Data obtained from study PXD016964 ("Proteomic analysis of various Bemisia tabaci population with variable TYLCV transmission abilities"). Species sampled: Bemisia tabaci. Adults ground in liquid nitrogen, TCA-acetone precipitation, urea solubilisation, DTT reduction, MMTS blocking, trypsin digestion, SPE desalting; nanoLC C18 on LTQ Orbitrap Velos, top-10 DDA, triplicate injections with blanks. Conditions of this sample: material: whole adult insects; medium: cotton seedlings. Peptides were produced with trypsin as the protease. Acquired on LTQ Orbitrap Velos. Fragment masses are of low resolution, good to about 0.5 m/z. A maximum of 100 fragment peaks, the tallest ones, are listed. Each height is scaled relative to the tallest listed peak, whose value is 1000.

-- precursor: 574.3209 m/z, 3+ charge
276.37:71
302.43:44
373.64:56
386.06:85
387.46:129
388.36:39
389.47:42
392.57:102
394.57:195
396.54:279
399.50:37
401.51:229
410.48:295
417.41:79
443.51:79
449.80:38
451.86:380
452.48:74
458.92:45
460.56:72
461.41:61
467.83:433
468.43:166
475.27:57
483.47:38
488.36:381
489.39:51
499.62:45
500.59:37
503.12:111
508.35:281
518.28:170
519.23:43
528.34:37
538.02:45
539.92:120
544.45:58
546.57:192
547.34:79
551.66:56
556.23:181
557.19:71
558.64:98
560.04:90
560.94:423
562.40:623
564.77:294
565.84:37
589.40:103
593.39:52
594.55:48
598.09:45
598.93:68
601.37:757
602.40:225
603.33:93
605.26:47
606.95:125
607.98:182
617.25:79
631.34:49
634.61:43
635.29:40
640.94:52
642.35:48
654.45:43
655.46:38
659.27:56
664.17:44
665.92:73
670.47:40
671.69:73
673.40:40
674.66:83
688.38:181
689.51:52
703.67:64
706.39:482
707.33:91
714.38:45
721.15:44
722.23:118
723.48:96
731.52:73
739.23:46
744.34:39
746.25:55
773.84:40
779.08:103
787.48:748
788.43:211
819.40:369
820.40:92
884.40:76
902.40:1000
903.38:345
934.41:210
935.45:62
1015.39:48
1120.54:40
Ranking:
1. FKIESTIDWIDILK: confident, 99%
Chemical formula: C82H129N17O23
Calculated mass: 1719.9447 Da
Mass error: -2.2 ppm
Explained intensity: 52%
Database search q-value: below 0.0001
Neutral mass: 1719.941 Da
Peak annotations: [(410.48, "b7++"), (451.86, "y7++"), (467.83, "b8++"), (488.36, "y4+"), (489.39, "y4+ M+1"), (508.35, "y8++"), (518.28, "b4+"), (519.23, "b4+ M+1"), (560.94, "b9++"), (601.37, "y5+"), (605.26, "b5+"), (688.38, "b6-H2O+"), (689.51, "b6-H2O+ M+1"), (706.39, "b6+"), (707.33, "b6+ M+1"), (779.08, "b13-H2O++ or y13-NH3++"), (787.48, "y6+"), (788.43, "y6+ M+1"), (819.40, "b7+"), (820.40, "b7+ M+1"), (902.40, "y7+"), (903.38, "y7+ M+1"), (934.41, "b8+"), (935.45, "b8+ M+1"), (1120.54, "b9+")]